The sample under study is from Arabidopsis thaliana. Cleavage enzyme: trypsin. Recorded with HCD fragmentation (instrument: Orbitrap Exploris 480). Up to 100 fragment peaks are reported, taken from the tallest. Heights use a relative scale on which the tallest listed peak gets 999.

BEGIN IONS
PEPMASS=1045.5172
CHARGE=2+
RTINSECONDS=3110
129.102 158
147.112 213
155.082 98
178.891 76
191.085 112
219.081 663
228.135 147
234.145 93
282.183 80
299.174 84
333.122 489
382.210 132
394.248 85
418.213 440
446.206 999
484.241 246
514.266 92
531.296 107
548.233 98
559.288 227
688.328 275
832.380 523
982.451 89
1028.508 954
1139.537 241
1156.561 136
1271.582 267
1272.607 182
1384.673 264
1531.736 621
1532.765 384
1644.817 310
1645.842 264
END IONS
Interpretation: M[Oxidation]ANIIFLDQPVGSGFSYSK, probability 99%
Molecular formula: C95H144N22O29S; Precursor error: +0.4 ppm; Bonds covered: 13 of 18; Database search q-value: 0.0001
Assigned peaks: 147.112 = y1, 234.145 = y2, 484.241 = y4, 688.328 = y6, 832.380 = y8, 1028.508 = y10, 1156.561 = y11, 1271.582 = y12, 1384.673 = y13, 1531.736 = y14, 1644.817 = y15, 219.081 = b2, 333.122 = b3, 446.206 = b4, 559.288 = b5, 129.102 = y1-H2O, 1139.537 = y11-NH3, 155.082 = b2-CH4SO, 382.210 = b4-CH4SO, 191.085 = a2, 418.213 = a4, 531.296 = a5, 228.135 = int. NI